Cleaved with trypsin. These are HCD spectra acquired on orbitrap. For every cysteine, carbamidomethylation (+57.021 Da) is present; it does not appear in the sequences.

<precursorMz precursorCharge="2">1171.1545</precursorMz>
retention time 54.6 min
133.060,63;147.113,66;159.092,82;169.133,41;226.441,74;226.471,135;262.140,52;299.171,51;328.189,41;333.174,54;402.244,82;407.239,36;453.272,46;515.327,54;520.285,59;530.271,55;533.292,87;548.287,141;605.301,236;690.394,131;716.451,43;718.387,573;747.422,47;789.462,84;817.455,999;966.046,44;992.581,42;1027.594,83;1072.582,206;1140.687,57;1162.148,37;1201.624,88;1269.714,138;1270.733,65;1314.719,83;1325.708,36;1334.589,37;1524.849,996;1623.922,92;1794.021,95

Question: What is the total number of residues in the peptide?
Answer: It has 22 residues.

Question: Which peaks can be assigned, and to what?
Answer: y1 +K (147.113), y2 +D (262.140), y3 +A (333.174), y5 +SI (533.292), y7 +TI (747.422), y10 +PEV (1072.582), y11 +E (1201.624), y12 +I (1314.719), y14 +PI (1524.849), y15 +V (1623.922), y17 +GL (1794.021), y18^2 +H (966.046), b5 (548.287), b6 +G (605.301), b7 +L (718.387), b8 +V (817.455), b10 +PI (1027.594), b11 +I (1140.687), b12 +E (1269.714), b5-H2O (530.271), a5 (520.285), a7 (690.394), a8 (789.462), precursor-H2O^2 (1162.148), int. HGLV (407.239), int. PIIE (453.272)

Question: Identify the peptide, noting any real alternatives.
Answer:
1. [Gln->pyro-Glu]-QVLSHGLVPIIEPEVTISIADK: 99%

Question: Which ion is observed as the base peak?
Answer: m/z 817.455 is identified as b8, representing the first 8 residues (QVLSHGLV), charge 1+.

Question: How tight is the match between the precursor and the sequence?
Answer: Expected m/z 1171.1543; deviation +0.2 ppm.